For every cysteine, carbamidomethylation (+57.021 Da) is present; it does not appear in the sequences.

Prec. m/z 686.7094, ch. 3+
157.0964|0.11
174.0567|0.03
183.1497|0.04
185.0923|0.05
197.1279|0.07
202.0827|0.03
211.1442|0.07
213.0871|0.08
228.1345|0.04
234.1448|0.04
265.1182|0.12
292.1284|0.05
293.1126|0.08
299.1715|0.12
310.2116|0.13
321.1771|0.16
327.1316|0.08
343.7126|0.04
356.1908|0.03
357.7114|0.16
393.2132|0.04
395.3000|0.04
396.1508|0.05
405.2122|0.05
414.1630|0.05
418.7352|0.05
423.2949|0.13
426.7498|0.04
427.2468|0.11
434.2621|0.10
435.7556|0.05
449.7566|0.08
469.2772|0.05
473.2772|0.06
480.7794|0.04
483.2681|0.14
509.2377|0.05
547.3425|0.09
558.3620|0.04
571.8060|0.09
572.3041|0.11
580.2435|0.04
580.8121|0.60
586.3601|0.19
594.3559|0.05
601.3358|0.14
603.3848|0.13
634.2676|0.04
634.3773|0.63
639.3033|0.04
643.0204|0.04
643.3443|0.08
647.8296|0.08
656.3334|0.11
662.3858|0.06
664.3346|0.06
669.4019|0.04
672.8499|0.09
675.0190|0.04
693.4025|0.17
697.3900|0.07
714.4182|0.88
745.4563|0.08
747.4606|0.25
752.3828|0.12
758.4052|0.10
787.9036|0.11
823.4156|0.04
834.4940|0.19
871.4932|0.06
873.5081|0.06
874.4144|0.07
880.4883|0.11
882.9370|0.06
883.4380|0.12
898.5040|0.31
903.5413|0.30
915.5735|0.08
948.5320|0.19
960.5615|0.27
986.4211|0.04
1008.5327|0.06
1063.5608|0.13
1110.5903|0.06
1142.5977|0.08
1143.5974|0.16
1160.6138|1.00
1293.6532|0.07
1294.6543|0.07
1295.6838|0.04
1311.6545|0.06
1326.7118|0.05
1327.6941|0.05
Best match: LPVIYQPSPDNSISLISSK (confidence 0.95)
PTMs: none | Elemental formula: C93H152N22O30 | Theoretical neutral mass: 2057.1045 Da | Error: +0.9 ppm | Bonds covered: 15 of 18 | From protein: Periplasmic oligopeptide-binding protein (oppA, A0A0D8FXN5) | Location: 587-605
Peak identities: 1160.6138 (y11) | 714.4182 (b6) | 634.3773 (y6) | 580.8121 (y11 2+) | 898.5040 (b8) | 747.4606 (y7) | 586.3601 (b5) | 948.5320 (y9) | 834.4940 (y8) | 321.1771 (y3) | 1143.5974 (y11-NH3) | 601.3358 (internal PVIYQ) | 1063.5608 (y10) | 423.2949 (b4) | 310.2116 (b3) | 157.0964 (internal PS-CO) | 572.3041 (y11-NH3 2+) | 880.4883 (b8-H2O) | 434.2621 (y4) | 672.8499 (y13 2+) | 547.3425 (y5) | 571.8060 (y11-H2O 2+) | 1142.5977 (y11-H2O) | 213.0871 (internal PD) | 327.1316 (internal PDN) | 197.1279 (internal PV) | 697.3900 (b6-NH3) | 1294.6543 (b12-H2O M+1) | 1293.6532 (b12-H2O) | 211.1442 (b2) | 1110.5903 (b10) | 473.2772 (internal PVIY) | 664.3346 (y13-NH3 2+) | 1311.6545 (b12) | 292.1284 (internal YQ) | 405.2122 (internal IYQ) | 185.0923 (internal PS) | 414.1630 (internal SPDN) | 234.1448 (y2) | 395.3000 (a4) | 183.1497 (a2) | 558.3620 (a5) | 202.0827 (internal NS)

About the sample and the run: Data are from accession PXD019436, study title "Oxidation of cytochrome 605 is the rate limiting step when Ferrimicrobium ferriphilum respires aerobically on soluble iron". Source species: Ferrimicrobium acidiphilum DSM 19497. Conditions of this sample: strain: DSM 19497; material: cells. Proteolysis: trypsin. The mass spectrometer used was Orbitrap Fusion, with HCD as the fragmentation method.